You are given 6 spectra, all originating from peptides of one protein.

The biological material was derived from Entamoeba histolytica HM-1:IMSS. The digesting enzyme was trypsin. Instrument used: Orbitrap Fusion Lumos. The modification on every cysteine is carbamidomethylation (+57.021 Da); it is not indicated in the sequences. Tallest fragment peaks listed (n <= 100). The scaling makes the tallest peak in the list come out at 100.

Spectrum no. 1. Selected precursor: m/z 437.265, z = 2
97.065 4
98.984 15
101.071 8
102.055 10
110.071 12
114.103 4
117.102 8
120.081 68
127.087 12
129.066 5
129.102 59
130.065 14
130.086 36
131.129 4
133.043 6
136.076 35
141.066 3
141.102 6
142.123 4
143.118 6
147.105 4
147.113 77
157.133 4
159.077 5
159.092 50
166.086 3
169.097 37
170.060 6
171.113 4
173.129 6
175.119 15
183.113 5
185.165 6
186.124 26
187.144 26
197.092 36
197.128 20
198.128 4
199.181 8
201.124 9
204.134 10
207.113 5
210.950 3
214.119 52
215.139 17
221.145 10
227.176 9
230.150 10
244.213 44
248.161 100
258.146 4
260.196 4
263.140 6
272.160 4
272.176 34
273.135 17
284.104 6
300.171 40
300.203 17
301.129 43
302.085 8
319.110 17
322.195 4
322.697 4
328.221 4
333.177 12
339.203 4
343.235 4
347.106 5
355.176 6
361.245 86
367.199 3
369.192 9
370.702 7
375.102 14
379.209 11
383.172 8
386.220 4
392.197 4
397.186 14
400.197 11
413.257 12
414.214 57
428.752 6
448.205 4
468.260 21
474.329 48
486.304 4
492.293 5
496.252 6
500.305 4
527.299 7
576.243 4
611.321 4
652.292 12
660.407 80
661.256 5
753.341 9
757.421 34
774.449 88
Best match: VNWIITK, high
Peaks accounted for: 147.113 [y(1) +K]; 248.161 [y(2) +T]; 361.245 [y(3) +I]; 474.329 [y(4) +I]; 660.407 [y(5) +W]; 774.449 [y(6) +N]; 214.119 [b(2) +VN]; 400.197 [b(3) +W]; 129.102 [y(1)-H2O]; 130.086 [y(1)-NH3]; 230.150 [y(2)-H2O]; 343.235 [y(3)-H2O]; 322.195 [y(5)-NH3^2]; 757.421 [y(6)-NH3]; 197.092 [b(2)-NH3]; 383.172 [b(3)-NH3]; 496.252 [b(4)-NH3]; 186.124 [a(2)]; 428.752 [parent-NH3^2]; 187.144 [IT-CO internal]; 197.128 [IT-H2O internal]; 199.181 [II-CO internal]; 215.139 [IT internal]; 227.176 [II internal]; 272.176 [WI-CO internal]; 273.135 [NW-CO internal]; 300.171 [WI internal]; 301.129 [NW internal]; 328.221 [IIT internal]; 413.257 [WII internal]; 414.214 [NWI internal]; 527.299 [NWII internal]; 159.092 [imm(W)]

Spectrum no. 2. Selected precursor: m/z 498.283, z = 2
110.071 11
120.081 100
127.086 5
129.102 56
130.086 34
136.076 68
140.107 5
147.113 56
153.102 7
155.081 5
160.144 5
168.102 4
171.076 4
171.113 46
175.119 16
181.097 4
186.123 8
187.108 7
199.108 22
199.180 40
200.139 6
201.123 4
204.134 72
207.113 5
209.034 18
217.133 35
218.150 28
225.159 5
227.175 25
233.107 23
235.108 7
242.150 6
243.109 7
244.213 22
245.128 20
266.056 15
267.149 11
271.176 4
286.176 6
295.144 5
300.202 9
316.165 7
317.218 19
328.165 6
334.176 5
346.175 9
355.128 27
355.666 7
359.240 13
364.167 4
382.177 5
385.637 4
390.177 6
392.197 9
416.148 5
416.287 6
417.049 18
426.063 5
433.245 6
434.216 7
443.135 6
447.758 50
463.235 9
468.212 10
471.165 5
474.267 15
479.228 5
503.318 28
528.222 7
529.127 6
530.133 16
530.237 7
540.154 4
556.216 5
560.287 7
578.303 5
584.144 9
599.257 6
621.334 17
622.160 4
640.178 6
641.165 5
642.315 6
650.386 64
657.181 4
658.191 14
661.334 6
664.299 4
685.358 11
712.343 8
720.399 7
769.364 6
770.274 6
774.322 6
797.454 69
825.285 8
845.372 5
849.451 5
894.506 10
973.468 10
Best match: TPFFSVVAK, high
Peaks accounted for: 147.113 [y(1) +K]; 218.150 [y(2) +A]; 317.218 [y(3) +V]; 416.287 [y(4) +V]; 503.318 [y(5) +S]; 650.386 [y(6) +F]; 797.454 [y(7) +F]; 894.506 [y(8) +P]; 447.758 [y(8)^2]; 199.108 [b(2) +TP]; 346.175 [b(3) +F]; 849.451 [b(8)]; 129.102 [y(1)-H2O]; 130.086 [y(1)-NH3]; 200.139 [y(2)-H2O]; 201.123 [y(2)-NH3]; 181.097 [b(2)-H2O]; 328.165 [b(3)-H2O]; 661.334 [b(6)-H2O]; 171.113 [a(2)]; 286.176 [SVV internal]; 316.165 [FSV-H2O internal]; 334.176 [FSV internal]; 364.167 [FFS-H2O internal]; 382.177 [FFS internal]; 392.197 [PFF internal]; 433.245 [FSVV internal]; 479.228 [PFFS internal]; 120.081 [imm(F)]

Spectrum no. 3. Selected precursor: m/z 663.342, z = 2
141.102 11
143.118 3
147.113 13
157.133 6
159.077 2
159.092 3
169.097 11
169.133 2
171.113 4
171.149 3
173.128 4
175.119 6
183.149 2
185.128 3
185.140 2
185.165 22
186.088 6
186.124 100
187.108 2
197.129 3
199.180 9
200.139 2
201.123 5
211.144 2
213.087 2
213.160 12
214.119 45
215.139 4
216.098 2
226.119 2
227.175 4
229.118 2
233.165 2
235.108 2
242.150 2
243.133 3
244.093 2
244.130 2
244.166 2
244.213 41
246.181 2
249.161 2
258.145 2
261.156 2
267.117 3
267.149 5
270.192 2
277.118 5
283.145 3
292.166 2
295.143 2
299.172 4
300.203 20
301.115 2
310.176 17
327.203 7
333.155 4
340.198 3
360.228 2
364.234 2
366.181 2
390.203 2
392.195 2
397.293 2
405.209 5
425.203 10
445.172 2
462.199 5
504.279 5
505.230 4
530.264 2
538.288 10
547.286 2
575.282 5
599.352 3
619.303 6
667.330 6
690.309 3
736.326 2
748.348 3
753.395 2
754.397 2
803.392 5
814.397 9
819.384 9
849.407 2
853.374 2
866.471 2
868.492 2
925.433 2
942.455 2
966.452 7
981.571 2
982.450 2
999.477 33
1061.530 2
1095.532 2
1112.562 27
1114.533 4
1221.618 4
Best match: NVIGQFEIDYK, high
Peaks accounted for: 147.113 [y(1) +K]; 310.176 [y(2) +Y]; 425.203 [y(3) +D]; 538.288 [y(4) +I]; 667.330 [y(5) +E]; 814.397 [y(6) +F]; 942.455 [y(7) +Q]; 999.477 [y(8) +G]; 1112.562 [y(9) +I]; 214.119 [b(2) +NV]; 327.203 [b(3) +I]; 292.166 [y(2)-H2O]; 925.433 [y(7)-NH3]; 982.450 [y(8)-NH3]; 1095.532 [y(9)-NH3]; 186.124 [a(2)]; 143.118 [IG-CO internal]; 171.113 [IG internal]; 185.165 [VI-CO internal]; 186.088 [GQ internal]; 201.123 [ID-CO internal]; 213.160 [VI internal]; 215.139 [EI-CO internal]; 229.118 [ID internal]; 243.133 [EI internal]; 277.118 [FE internal]; 299.172 [IGQ internal]; 333.155 [GQF internal]; 390.203 [FEI internal]; 462.199 [GQFE internal]; 505.230 [FEID internal]

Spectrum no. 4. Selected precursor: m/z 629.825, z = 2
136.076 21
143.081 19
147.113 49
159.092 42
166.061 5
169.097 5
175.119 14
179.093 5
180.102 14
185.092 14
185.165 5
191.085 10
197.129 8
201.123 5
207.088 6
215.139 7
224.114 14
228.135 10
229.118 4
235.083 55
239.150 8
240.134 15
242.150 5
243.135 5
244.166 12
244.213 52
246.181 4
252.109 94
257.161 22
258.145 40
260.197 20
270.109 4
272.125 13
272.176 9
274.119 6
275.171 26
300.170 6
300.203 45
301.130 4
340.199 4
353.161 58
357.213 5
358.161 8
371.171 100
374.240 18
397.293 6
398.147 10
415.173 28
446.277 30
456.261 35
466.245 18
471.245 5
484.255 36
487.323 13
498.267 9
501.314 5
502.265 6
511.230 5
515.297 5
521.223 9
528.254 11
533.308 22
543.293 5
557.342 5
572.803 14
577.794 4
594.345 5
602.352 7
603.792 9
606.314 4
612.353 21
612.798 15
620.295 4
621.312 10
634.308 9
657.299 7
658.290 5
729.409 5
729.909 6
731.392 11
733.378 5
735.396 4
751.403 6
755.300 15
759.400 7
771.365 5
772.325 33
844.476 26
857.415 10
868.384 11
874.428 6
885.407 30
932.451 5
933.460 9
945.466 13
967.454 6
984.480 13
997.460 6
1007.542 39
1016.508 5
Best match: NHYLEDIVQK, high
Peaks accounted for: 147.113 [y(1) +K]; 275.171 [y(2) +Q]; 374.240 [y(3) +V]; 487.323 [y(4) +I]; 602.352 [y(5) +D]; 731.392 [y(6) +E]; 844.476 [y(7) +L]; 1007.542 [y(8) +Y]; 572.803 [y(9)^2 +H]; 252.109 [b(2) +NH]; 415.173 [b(3) +Y]; 528.254 [b(4) +L]; 657.299 [b(5) +E]; 772.325 [b(6) +D]; 885.407 [b(7) +I]; 984.480 [b(8) +V]; 257.161 [y(2)-H2O]; 258.145 [y(2)-NH3]; 357.213 [y(3)-NH3]; 235.083 [b(2)-NH3]; 398.147 [b(3)-NH3]; 511.230 [b(4)-NH3]; 755.300 [b(6)-NH3]; 868.384 [b(7)-NH3]; 967.454 [b(8)-NH3]; 224.114 [a(2)]; 857.415 [a(7)]; 621.312 [parent-NH3^2]; 358.161 [LED internal]; 471.245 [LEDI internal]; 521.223 [YLED internal]; 136.076 [imm(Y)]

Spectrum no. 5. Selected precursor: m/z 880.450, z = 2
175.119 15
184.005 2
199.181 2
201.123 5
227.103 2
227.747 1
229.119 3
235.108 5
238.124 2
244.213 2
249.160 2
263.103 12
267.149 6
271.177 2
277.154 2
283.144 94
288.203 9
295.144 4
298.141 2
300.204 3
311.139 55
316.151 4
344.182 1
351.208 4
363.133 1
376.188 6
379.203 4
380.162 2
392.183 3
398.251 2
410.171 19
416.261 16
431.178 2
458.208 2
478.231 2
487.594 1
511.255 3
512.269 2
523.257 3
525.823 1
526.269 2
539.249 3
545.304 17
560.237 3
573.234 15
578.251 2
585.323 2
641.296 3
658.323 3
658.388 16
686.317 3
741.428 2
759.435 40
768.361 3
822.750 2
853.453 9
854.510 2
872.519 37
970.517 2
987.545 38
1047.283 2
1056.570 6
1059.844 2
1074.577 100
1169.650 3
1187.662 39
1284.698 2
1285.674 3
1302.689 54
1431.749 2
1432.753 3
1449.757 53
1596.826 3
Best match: YFFDLSDLTLEQLR, high
Peaks accounted for: 175.119 [y(1) +R]; 288.203 [y(2) +L]; 416.261 [y(3) +Q]; 545.304 [y(4) +E]; 658.388 [y(5) +L]; 759.435 [y(6) +T]; 872.519 [y(7) +L]; 987.545 [y(8) +D]; 1074.577 [y(9) +S]; 1187.662 [y(10) +L]; 1302.689 [y(11) +D]; 1449.757 [y(12) +F]; 1596.826 [y(13) +F]; 311.139 [b(2) +YF]; 458.208 [b(3) +F]; 573.234 [b(4) +D]; 686.317 [b(5) +L]; 271.177 [y(2)-NH3]; 398.251 [y(3)-H2O]; 741.428 [y(6)-H2O]; 854.510 [y(7)-H2O]; 970.517 [y(8)-NH3]; 1056.570 [y(9)-H2O]; 1169.650 [y(10)-H2O]; 585.323 [y(10)-H2O^2]; 1285.674 [y(11)-NH3]; 1431.749 [y(12)-H2O]; 283.144 [a(2)]; 658.323 [a(5)]; 201.123 [LS internal]; 229.119 [DL internal]; 235.108 [FD-CO internal]; 263.103 [FD internal]; 267.149 [FF-CO internal]; 295.144 [FF internal]; 298.141 [DLS-H2O internal]; 316.151 [DLS internal]; 344.182 [TLE internal]; 376.188 [FDL internal]; 410.171 [FFD internal]; 431.178 [DLSD internal]; 523.257 [FFDL internal]; 1432.753 [y(12)-H2O M+1]

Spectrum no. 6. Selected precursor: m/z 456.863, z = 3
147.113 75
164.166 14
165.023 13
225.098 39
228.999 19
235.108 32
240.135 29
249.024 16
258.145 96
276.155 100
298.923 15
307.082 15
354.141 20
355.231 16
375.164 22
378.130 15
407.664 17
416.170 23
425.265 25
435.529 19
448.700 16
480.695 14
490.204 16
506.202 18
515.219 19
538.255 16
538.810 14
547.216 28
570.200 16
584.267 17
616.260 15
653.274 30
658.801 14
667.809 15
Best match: HSEM[Oxidation]SKDFDEK, high
Peaks accounted for: 147.113 [y(1) +K]; 276.155 [y(2) +E]; 538.255 [y(4) +FD]; 653.274 [y(5) +D]; 616.260 [y(10)^2]; 225.098 [b(2) +HS]; 354.141 [b(3) +E]; 416.170 [b(7)^2]; 547.216 [b(9)^2 +FD]; 258.145 [y(2)-H2O]; 570.200 [b(5)-H2O]; 480.695 [b(8)-H2O^2]; 435.529 [parent-CH4SO^3]; 378.130 [DFD internal]

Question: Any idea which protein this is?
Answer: Zn-dependent peptidase, putative (EHI_124430, C4LZH9).

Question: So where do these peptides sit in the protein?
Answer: NVIGQFEIDYK (322-332), TPFFSVVAK (333-341), VNWIITK (418-424), NHYLEDIVQK (431-440), HSEMSKDFDEK (471-481), YFFDLSDLTLEQLR (550-563).

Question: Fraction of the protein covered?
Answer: Covered: 62 of 969 residues = 6%.